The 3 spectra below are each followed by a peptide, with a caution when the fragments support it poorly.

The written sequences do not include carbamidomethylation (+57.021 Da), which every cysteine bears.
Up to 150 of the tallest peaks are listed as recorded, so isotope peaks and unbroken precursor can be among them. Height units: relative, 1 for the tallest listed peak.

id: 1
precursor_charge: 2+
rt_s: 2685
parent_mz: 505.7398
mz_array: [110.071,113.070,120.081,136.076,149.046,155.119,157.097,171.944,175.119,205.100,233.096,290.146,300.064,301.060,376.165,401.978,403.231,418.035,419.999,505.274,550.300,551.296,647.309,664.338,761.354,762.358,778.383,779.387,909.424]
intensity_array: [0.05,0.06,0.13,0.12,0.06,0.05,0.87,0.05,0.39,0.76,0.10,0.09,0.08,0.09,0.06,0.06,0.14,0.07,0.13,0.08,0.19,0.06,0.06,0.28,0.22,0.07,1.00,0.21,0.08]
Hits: {"TMNNFLDR": "99%"}
PTMs: none; Chemical formula: C42H67N13O14S; Source protein: Desmoglein-1 (DSG1, Q02413); Residues the ladder does not order: none
Assigned peaks: imm(F) 120.081, y1 175.119, a2 205.100, b2 233.096, y2 290.146, y3 403.231, y4 550.300, y5-NH3 647.309, y5 664.338, y6-NH3 761.354, y6-NH3 13C 762.358, y6 778.383, y6 13C 779.387, y7 909.424

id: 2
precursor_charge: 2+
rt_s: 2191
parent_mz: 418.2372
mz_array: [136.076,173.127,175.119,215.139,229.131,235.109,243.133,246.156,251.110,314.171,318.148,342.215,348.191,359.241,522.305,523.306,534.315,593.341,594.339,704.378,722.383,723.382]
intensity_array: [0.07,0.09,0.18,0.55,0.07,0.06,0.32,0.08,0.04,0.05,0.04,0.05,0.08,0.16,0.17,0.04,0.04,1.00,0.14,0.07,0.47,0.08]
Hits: {"LEAYLAR": "99%"}
PTMs: none; Chemical formula: C38H62N10O11; Source protein: Nestin (NES, P48681); Residues the ladder does not order: none
Assigned peaks: imm(Y) 136.076, y1 175.119, a2 215.139, y2-NH3 229.131, internal AY 235.109, b2 243.133, y2 246.156, b3 314.171, y3-NH3 342.215, internal AYL 348.191, y3 359.241, y4 522.305, y4 13C 523.306, y5 593.341, y5 13C 594.339, y6-H2O 704.378, y6 722.383, y6 13C 723.382

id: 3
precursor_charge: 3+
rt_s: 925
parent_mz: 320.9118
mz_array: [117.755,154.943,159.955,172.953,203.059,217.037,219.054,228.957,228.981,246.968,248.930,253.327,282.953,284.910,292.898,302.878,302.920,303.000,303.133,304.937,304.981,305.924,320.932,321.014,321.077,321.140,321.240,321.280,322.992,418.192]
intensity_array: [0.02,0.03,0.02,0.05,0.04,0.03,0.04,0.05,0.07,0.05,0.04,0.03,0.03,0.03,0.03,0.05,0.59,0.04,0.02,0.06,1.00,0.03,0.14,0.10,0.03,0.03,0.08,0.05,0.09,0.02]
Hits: unidentified

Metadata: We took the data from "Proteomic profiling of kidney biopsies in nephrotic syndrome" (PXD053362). Biological source: Homo sapiens. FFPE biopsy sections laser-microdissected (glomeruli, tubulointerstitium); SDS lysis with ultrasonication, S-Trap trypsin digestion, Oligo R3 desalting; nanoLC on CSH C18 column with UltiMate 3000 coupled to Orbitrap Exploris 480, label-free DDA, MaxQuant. Digestion protease: trypsin. Spectra from Orbitrap Exploris 480, fragmentation method HCD.